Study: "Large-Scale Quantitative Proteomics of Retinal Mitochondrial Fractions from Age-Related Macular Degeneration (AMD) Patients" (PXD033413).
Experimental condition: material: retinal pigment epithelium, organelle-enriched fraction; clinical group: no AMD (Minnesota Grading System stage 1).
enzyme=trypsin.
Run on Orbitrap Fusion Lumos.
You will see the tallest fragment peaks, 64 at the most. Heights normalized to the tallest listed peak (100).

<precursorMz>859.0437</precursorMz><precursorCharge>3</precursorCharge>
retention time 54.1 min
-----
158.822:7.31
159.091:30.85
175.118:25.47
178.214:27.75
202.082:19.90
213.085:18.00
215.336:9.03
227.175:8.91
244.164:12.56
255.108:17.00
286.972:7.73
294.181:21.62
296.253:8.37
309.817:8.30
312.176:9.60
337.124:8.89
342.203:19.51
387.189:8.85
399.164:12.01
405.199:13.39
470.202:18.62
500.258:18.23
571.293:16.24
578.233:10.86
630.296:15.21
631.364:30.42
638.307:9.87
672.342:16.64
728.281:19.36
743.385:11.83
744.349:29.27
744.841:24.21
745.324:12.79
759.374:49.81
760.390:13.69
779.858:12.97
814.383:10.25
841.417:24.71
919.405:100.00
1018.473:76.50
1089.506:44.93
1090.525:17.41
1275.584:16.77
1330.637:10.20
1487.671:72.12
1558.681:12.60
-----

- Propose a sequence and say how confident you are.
  SNSDNNLNASAPDWAVC[+57.0215]STATSHR (0.99)

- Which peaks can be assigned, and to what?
  Imm-W at 159.091, y1 at 175.118, b2 at 202.082, PD internal at 213.085, y2 at 312.176, PDW internal at 399.164, APDW internal at 470.202, y4 at 500.258, y5 at 571.293, y11^2 at 638.307, y6 at 672.342, b7-17 at 728.281, y13^2 at 744.349, y7 at 759.374, y14^2 at 779.858, y8 at 919.405, y9 at 1018.473, y10 at 1089.506, y11 at 1275.584, y13 at 1487.671

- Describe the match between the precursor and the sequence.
  That is an error of -2.4 ppm, since the calculated m/z is 859.0457.

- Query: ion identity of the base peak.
  Ion y8 is the peak at m/z 919.405: the last 8 residues (CSTATSHR), charge 1+.

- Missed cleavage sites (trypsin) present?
  Missed cleavages: none.